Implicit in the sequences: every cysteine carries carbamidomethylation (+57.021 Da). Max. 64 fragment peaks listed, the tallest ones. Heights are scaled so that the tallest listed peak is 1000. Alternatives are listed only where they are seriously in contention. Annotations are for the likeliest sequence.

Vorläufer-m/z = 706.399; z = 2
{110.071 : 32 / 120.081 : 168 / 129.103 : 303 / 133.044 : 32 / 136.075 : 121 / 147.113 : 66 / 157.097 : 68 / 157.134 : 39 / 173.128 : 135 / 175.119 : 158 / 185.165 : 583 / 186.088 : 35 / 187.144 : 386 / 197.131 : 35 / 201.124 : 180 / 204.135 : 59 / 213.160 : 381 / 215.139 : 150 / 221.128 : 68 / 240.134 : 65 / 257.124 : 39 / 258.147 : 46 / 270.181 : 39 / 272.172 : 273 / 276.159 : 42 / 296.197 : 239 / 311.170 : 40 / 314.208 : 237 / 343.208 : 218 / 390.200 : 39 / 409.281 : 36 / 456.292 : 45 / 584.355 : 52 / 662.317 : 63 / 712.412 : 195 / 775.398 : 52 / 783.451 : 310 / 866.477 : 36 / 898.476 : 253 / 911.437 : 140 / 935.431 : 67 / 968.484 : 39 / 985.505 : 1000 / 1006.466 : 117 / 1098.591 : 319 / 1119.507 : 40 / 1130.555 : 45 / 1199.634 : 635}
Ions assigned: 175.119 y1 | 272.172 y2 | 343.208 y3 | 456.292 y4 | 584.355 y5 | 712.412 y6 | 783.451 y7 | 898.476 y8 | 985.505 y9 | 1098.591 y10 | 1199.634 y11 | 213.160 b2 | 314.208 b3 | 968.484 y9-NH3 | 296.197 b3-H2O | 409.281 b4-H2O | 185.165 a2 | 173.128 int VT-CO | 187.144 int TI-CO | 197.131 int TI-H2O | 201.124 int VT | 215.139 int TI | 257.124 int QQ
Top hit: IVTISDAQQIAPR
Posterior probability: 0.99
Formula: C61H106N18O20; Monoisotopic mass: 1410.7831 Da; Cleavages seen: 11 of 12; Protein match: AAA+ ATPase domain-containing protein (LOC101256193, A0A3Q7HZV6); Protein positions: 427-439; Residues whose order the peaks leave open: I1-V2

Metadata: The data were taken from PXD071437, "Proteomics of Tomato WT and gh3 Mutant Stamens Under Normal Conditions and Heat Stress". The material is from Solanum lycopersicum. Conditions of this sample: strain: Micro-Tom; material: stamens from 10 mm floral buds. The protein sample was treated with trypsin for digestion. Mass spectrometer: Q Exactive.